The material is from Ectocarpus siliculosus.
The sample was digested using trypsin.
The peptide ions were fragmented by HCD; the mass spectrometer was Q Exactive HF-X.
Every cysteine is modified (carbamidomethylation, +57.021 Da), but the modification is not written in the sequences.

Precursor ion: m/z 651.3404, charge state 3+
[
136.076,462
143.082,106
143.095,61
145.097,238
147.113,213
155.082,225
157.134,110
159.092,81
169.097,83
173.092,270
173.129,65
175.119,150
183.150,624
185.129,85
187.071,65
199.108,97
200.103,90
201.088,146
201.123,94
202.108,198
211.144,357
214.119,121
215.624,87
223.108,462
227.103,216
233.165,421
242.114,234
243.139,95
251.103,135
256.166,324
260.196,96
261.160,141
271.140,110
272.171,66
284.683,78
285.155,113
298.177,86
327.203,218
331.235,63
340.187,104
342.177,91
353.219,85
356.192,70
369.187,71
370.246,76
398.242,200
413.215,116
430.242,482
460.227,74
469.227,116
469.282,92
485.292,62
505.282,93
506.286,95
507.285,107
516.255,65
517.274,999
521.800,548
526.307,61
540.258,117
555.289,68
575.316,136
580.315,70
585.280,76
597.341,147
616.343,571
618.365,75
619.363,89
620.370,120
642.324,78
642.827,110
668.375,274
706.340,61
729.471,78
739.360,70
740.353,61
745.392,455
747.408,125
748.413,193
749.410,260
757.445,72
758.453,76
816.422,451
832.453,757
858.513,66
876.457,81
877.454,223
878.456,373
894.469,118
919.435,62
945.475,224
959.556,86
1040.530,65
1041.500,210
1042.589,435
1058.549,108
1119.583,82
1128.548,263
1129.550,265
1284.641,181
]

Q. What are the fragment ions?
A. 143.08 is b2, 175.12 is y1, 214.12 is AAA internal, 215.62 is y4++, 256.17 is b3, 271.14 is AAQ internal, 327.20 is b4, 340.19 is PEL internal, 342.18 is AAAQ internal, 370.25 is a5, 398.24 is b5, 413.22 is y4-NH3, 430.24 is y4, 469.23 is PELE internal, 469.28 is b6, 517.27 is y5, 580.32 is b7-NH3, 597.34 is b7, 616.34 is y6, 642.83 is y12++, 668.38 is b8, 745.39 is y7, 816.42 is y8, 876.46 is b10-H2O, 894.47 is b10, 1040.53 is y10-H2O, 1058.55 is y10, 1284.64 is y12

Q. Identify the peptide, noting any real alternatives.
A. AALAAAQAPELEAEVSPTGR
Probability correct: 99%